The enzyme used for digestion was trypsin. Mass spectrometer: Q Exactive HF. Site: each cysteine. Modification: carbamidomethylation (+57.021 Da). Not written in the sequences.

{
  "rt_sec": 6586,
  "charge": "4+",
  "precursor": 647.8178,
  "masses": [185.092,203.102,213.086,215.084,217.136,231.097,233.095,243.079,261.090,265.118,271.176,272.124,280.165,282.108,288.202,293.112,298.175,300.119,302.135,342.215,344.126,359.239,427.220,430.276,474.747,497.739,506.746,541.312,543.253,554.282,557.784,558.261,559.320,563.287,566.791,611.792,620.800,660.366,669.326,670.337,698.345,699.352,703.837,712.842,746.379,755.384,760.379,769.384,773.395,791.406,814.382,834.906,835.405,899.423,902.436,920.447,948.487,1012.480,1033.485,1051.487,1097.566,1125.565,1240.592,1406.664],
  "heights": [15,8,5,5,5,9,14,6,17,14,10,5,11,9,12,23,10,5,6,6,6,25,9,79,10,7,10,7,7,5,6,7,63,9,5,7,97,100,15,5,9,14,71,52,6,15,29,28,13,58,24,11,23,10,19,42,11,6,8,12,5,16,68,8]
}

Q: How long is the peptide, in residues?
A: 22 residues long.

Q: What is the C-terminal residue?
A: Arginine, symbol R.

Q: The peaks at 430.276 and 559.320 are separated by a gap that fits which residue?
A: gap=129.044; residue=glutamate (E); residue mass=129.043

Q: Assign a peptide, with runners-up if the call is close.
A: YEIHRDPTLDPSLMEMTEAALR (prob. 0.99)

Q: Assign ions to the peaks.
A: {"internal PS": 185.09, "internal TE-CO": 203.10, "internal DP": 213.09, "internal MT-H2O": 215.08, "internal TE": 231.10, "internal MT": 233.10, "internal ME-H2O": 243.08, "internal ME": 261.09, "a2": 265.12, "y2-NH3": 271.18, "internal EAA": 272.12, "y5^2": 280.17, "internal DPS-H2O": 282.11, "y2": 288.20, "b2": 293.11, "internal PSL": 298.18, "internal DPS": 300.12, "internal TEA": 302.14, "y3-NH3": 342.22, "y3": 359.24, "internal DPTL": 427.22, "y4": 430.28, "b8-H2O^2": 497.74, "b8^2": 506.75, "y5-H2O": 541.31, "b4": 543.25, "b9-H2O^2": 554.28, "internal PSLME": 558.26, "y5": 559.32, "b9^2": 563.29, "b10-H2O^2": 611.79, "b10^2": 620.80, "y6": 660.37, "b11^2": 669.33, "b5": 699.35, "b12-H2O^2": 703.84, "b12^2": 712.84, "b13-H2O^2": 760.38, "b13^2": 769.38, "y7-H2O": 773.40, "y7": 791.41, "b6": 814.38, "b14^2": 834.91, "b15^2": 899.42, "y8-H2O": 902.44, "y8": 920.45, "b8": 1012.48, "y9-H2O": 1033.49, "y9": 1051.49, "a9": 1097.57, "b9": 1125.57, "b10": 1240.59, "b12-H2O": 1406.66}